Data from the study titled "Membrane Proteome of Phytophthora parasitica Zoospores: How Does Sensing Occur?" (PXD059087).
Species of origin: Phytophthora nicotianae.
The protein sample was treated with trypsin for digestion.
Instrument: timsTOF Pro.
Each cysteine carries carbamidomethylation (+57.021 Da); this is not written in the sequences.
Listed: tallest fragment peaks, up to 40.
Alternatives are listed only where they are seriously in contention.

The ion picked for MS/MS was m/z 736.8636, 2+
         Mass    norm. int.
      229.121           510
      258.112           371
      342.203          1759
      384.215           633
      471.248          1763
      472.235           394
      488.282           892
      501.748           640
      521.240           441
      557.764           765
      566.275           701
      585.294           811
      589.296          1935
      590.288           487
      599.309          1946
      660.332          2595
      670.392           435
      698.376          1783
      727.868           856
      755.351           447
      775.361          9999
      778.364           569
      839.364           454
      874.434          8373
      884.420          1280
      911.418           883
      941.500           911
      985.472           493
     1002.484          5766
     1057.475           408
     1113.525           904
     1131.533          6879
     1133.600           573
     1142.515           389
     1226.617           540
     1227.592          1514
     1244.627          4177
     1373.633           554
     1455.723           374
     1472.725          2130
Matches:
#1 DLIEQVDAGLEDR 0.99
PTMs: none; Chemical formula: C61H101N17O25; Theoretical neutral mass: 1471.7155 Da; Mass error: -1.9 ppm; Share of listed intensity explained: 84%; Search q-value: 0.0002; Residues whose order the peaks leave open: D1-L2, G9-R13
Identified fragments: 589.296 is y5 | 660.332 is y6 +A | 775.361 is y7 +D | 874.434 is y8 +V | 1002.484 is y9 +Q | 501.748 is y9++ | 1131.533 is y10 +E | 566.275 is y10++ | 1244.627 is y11 +I | 229.121 is b2 +DL | 342.203 is b3 +I | 471.248 is b4 +E | 599.309 is b5 +Q | 698.376 is b6 +V | 985.472 is y9-NH3 | 1113.525 is y10-H2O | 557.764 is y10-NH3++ | 1226.617 is y11-H2O | 1227.592 is y11-NH3 | 727.868 is parent-H2O++ | 1472.725 is parent | 258.112 is internal-EQ